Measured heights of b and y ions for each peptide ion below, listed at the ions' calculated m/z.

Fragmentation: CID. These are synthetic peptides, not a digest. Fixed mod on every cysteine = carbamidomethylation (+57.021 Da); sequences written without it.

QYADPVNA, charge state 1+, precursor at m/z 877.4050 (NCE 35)
303.166 1 y3
363.166 2 b3
400.219 100 y4
478.193 20 b4
515.246 35 y5
575.246 4 b5
586.283 21 y6
674.314 69 b6
749.346 7 y7
788.357 59 b7

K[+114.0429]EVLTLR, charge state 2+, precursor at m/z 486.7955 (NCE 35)
175.119 8 y1
288.203 15 y2
343.198 1 b5++
365.727 7 y6++
372.188 27 b2
389.251 36 y3
399.740 1 b6++
471.256 34 b3
502.335 58 y4
584.340 17 b4
601.403 100 y5
685.388 8 b5
730.446 19 y6
798.472 7 b6

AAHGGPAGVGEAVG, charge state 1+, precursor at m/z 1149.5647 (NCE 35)
562.273 9 b7
619.295 7 b8
718.363 38 b9
756.389 9 y9
775.385 4 b10
813.410 11 y10
870.432 11 y11
904.427 35 b11
975.464 45 b12
1007.490 55 y12
1074.533 100 b13
1078.528 2 y13

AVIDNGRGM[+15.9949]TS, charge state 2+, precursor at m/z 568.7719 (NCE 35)
171.113 5 b2
207.098 4 y2
284.197 8 b3
369.664 1 y7++
399.224 9 b4
411.154 2 y4
465.727 10 b9++
483.719 100 y9++
513.267 5 b5
516.251 31 b10++
533.253 6 y10++
624.277 12 y6
726.389 8 b7
738.320 18 y7
853.347 37 y8
930.446 15 b9
966.431 23 y9

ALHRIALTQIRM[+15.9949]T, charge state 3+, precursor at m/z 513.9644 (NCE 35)
185.128 5 b2
212.105 1 y3++
239.648 4 b4++
267.101 1 y2
268.647 5 y4++
296.190 14 b5++
322.187 6 b3
331.708 44 b6++
332.676 5 y5++
383.200 14 y6++
388.250 30 b7++
423.202 20 y3
438.774 41 b8++
439.742 11 y7++
478.288 14 b4
502.804 67 b9++
531.802 1 y9++
536.286 34 y4
559.346 11 b10++
591.373 6 b5
609.853 24 y10++
637.396 8 b11++
662.410 18 b6
664.345 33 y5
678.382 100 y11++
710.914 20 b12++
734.924 2 y12++
765.392 26 y6
775.494 21 b7
876.541 2 b8
878.476 11 y7
949.514 3 y8
1004.600 2 b9

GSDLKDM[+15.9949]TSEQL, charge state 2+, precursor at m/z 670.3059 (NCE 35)
260.160 9 y2
373.172 12 b4
389.203 4 y3
432.692 1 b8++
476.235 8 y4
484.224 2 y8++
501.267 8 b5
540.766 16 y9++
577.283 11 y5
598.279 11 y10++
604.759 100 b11++
616.294 8 b6
724.318 4 y6
763.329 14 b7
839.345 17 y7
864.377 19 b8
951.409 15 b9
967.440 16 y8
1080.451 38 b10
1208.510 2 b11